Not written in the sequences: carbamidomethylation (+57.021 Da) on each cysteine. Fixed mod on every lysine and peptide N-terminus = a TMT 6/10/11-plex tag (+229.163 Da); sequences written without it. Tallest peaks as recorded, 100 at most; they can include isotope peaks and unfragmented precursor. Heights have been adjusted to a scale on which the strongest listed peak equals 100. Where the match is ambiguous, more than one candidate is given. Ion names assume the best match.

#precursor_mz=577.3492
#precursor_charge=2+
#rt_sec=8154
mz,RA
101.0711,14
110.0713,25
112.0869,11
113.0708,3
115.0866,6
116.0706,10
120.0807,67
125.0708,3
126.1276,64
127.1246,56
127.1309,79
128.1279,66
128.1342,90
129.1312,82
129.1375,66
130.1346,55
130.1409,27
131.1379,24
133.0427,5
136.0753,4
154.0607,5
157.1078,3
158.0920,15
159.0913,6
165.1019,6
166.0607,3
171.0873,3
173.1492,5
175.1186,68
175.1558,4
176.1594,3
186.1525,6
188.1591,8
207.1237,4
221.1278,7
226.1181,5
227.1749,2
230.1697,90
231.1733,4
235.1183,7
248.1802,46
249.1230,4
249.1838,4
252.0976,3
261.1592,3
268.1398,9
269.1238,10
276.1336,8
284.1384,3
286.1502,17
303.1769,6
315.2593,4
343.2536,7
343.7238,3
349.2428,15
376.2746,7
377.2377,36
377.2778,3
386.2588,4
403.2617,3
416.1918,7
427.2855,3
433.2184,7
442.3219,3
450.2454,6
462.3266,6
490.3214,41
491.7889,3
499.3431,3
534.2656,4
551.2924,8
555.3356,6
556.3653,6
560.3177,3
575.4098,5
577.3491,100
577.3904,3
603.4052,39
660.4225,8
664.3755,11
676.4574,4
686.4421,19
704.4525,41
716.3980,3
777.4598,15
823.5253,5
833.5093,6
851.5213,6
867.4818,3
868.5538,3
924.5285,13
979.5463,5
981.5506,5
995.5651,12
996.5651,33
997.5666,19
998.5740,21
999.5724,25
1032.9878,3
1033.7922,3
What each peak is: 101.0711 (Imm-Q) | 112.0869 (Imm-R-NH3) | 120.0807 (Imm-F) | 126.1276 (reporter) | 127.1246 (reporter) | 127.1309 (reporter) | 128.1279 (reporter) | 128.1342 (reporter) | 129.1312 (reporter) | 129.1375 (reporter) | 130.1346 (reporter) | 130.1409 (reporter) | 131.1379 (reporter) | 157.1078 (y1-H2O) | 158.0920 (y1-NH3) | 175.1186 (y1) | 221.1278 (int TF-CO) | 227.1749 (int LL) | 230.1697 (whole tag) | 231.1733 (whole tag M+1) | 249.1230 (int TF) | 276.1336 (int FQ) | 286.1502 (y2-NH3) | 303.1769 (y2) | 349.2428 (a1) | 377.2377 (b1) | 433.2184 (y3-NH3) | 450.2454 (y3) | 462.3266 (a2) | 490.3214 (b2) | 534.2656 (y4-NH3) | 551.2924 (y4) | 575.4098 (a3) | 577.3491 (parent^2) | 603.4052 (b3) | 664.3755 (y5) | 676.4574 (a4) | 686.4421 (b4-H2O) | 704.4525 (b4) | 777.4598 (y6) | 823.5253 (a5) | 833.5093 (b5-H2O) | 851.5213 (b5)
Suggested sequence: FLLTFQR
Confidence: tentative, 50%
Lower-ranked matches: FLITFQR, tentative, 50%
Neutral mass: 1152.684 Da

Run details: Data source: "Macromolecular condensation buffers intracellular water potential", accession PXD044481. The sample originates from Mus musculus. The sample: material: primary lung fibroblasts; tmt channels: control, hypoosmotic, hyperosmotic, low temperature, high temperature (duplicates) mixed in one run. The peptides come from proteins digested with trypsin. Spectra were recorded on Q Exactive using HCD fragmentation.